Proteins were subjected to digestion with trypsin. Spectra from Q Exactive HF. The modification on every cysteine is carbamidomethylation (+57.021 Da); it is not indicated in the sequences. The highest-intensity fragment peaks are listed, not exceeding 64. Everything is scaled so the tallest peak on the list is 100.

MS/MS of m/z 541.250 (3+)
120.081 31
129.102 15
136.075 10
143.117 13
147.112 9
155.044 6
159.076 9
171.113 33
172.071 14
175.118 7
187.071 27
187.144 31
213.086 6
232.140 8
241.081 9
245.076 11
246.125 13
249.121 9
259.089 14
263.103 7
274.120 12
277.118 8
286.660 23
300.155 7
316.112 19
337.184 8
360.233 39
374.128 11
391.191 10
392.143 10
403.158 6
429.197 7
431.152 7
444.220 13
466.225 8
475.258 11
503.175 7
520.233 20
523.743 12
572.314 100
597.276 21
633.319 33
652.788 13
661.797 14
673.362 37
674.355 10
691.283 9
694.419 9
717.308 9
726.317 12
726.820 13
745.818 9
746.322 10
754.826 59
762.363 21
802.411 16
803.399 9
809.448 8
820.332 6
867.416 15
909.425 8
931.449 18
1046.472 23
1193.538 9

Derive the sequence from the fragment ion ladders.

Converting the precursor at m/z 541.250 (3+) to neutral mass gives 1620.728 Da.

y ladder as read from the C-terminus, with water plus a proton (19.018) as the base:
y1 147.112: +128.094 = K
y3 360.233: +213.121 = a gap that may be G + R, or N + V (this step gives no order)
y4 475.258: +115.025 = D
y5 572.314: +97.056 = P
y6 673.362: +101.048 = T
y7 802.411: +129.049 = E
y8 931.449: +129.038 = E
y9 1046.472: +115.023 = D
y10 1193.538: +147.066 = F
The gap from the last y ion to the whole peptide (MH+) is 428.20, which corresponds to residues left unassigned

The b ions, taken from the N-terminus, build up from a proton (1.007):
b2 171.113: +170.106 = a gap that may be A + V, or G + L/I (this step gives no order)
b3 300.155: +129.042 = E
b4 429.197: +129.042 = E
b6 691.283: +262.086 = a gap that may be D + F, or M + M (this step gives no order)
b7 820.332: +129.049 = E

What the steps support is <gap 170.106>EEFDEETPD<gap 213.121>K; they leave the rest open.

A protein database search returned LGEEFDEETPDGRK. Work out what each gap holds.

The gap of 170.106 is LG, calculated 170.106.
The gap of 213.121 is GR, calculated 213.123.
Total: 1620.727 Da calculated, 1620.728 Da from the precursor.

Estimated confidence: very strong
Peaks accounted for: immonium F (120.08); y1-H2O (129.10); a2 (143.12); y1 (147.11); internal GE-CO (159.08); b2 (171.11); internal GE (187.07); internal PD (213.09); internal DE (245.08); internal EF-CO (249.12); internal FD (263.10); internal EF (277.12); y5^2+ (286.66); b3 (300.16); internal GEE (316.11); y6^2+ (337.18); y3 (360.23); internal EFD (392.14); b4 (429.20); y8^2+ (466.23); y4 (475.26); y9^2+ (523.74); y5 (572.31); y10^2+ (597.28); y11-H2O^2+ (652.79); y11^2+ (661.80); y6 (673.36); b6 (691.28); y12-H2O^2+ (717.31); y12^2+ (726.32); y12^2+ isotope (726.82); y13-H2O^2+ (745.82); y13-NH3^2+ (746.32); y13^2+ (754.83); y7 (802.41); b7 (820.33); y8 (931.45); y9 (1046.47); y10 (1193.54)